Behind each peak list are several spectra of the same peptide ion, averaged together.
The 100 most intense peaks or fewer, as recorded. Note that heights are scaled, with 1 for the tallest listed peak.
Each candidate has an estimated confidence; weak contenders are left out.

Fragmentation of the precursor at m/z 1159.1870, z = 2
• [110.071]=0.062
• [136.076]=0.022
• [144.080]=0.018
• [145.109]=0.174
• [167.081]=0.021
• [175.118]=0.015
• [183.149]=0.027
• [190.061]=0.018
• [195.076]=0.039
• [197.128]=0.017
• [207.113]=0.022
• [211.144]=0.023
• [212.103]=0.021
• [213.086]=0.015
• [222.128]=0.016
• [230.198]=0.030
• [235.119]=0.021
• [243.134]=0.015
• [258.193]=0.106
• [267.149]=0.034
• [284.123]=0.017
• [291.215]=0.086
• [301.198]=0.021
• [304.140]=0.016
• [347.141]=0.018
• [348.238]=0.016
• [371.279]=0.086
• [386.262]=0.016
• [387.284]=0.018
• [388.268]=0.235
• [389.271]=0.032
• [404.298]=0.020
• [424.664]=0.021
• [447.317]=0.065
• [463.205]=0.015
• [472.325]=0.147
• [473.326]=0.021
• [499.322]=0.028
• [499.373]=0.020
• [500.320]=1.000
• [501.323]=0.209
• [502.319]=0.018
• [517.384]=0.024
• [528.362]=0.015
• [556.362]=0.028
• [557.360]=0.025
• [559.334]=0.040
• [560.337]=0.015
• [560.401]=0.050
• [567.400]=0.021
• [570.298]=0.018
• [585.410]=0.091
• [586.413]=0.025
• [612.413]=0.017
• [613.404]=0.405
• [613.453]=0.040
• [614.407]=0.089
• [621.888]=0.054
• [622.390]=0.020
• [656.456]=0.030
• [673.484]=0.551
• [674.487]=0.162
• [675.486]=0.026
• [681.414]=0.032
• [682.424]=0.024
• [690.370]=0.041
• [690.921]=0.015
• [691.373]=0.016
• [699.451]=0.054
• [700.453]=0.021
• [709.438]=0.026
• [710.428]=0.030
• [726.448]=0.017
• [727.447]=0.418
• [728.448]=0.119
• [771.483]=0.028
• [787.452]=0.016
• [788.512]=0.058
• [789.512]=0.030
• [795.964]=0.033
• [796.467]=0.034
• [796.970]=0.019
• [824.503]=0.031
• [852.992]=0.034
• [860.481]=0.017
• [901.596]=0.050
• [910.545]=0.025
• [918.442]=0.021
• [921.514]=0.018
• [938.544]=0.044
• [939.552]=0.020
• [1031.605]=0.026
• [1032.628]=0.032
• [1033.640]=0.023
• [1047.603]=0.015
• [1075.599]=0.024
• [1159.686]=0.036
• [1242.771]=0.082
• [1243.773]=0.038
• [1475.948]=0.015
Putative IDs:
#1 (+144.10)-ILEINPNHPIMIDLLK(+144.10)R	0.99
PTMs: an iTRAQ 4-plex tag on the N-terminus and an iTRAQ 4-plex tag on K16
Molecular formula: C100[13C]6H181N27[15N]2O26S
Theoretical neutral mass: 2316.3595 Da
Explained intensity: 80%
Stretches of unproven order: P9-I10
Labelled peaks: immonium H 110.07, tag ion 145.11, y1 175.12, internal PI-CO 183.15, internal PI 211.14, internal NP 212.10, a1 230.20, internal HP 235.12, internal LE 243.13, b1 258.19, b2 371.28, y2 447.32, internal NPNH 463.21, a3 472.33, a3 M+1 473.33, internal LLK(+144.10) 499.37, b3 500.32, b3 M+1 501.32, b3 M+2 502.32, y3 560.40, internal PIMID 570.30, a4 585.41, a4 M+1 586.41, b4 613.40, internal DLLK(+144.10) 614.41, y9^2+ 621.89, y9^2+ M+1 622.39, y4-NH3 656.46, y4 673.48, y4 M+1 674.49, y4 M+2 675.49, y10-H2O^2+ 681.41, a5 699.45, a5 M+1 700.45, b5-H2O 709.44, b5-NH3 710.43, b5 727.45, b5 M+1 728.45, y5-NH3 771.48, y12-NH3^2+ 787.45, y5 788.51, y5 M+1 789.51, y12^2+ 795.96, y12^2+ M+1 796.47, y12^2+ M+2 796.97, b6 824.50, y13^2+ 852.99, y6 901.60, a7 910.55, b7-NH3 921.51, b7 938.54, b7 M+1 939.55, y7 1032.63, y7 M+1 1033.64, a8 1047.60, b8 1075.60, y9 1242.77, y9 M+1 1243.77

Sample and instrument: The sample was prepared from Plasmodium falciparum. Fragment ions were generated by HCD.